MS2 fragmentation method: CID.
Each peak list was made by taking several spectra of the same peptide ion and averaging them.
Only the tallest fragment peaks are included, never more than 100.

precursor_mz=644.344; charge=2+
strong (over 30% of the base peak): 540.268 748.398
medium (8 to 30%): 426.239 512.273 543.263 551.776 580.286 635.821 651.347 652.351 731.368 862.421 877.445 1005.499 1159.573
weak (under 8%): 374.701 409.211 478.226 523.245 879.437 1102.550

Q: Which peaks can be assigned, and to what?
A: y4 (426.24) | y6 +PQ (651.35) | y7 +P (748.40) | y7 2+ (374.70) | y8 +E (877.45) | y9 +Q (1005.50) | y10 +P (1102.55) | y10 2+ (551.78) | y11 +G (1159.57) | y11 2+ (580.29) | b5 (540.27) | b8 +PPQ (862.42) | y4-NH3 (409.21) | y7-NH3 (731.37) | y10-NH3 2+ (543.26) | b5-NH3 (523.25) | a5 (512.27) | precursor-NH3 2+ (635.82)

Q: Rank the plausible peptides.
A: KGPQEPPQPGPR
Conf.: 0.99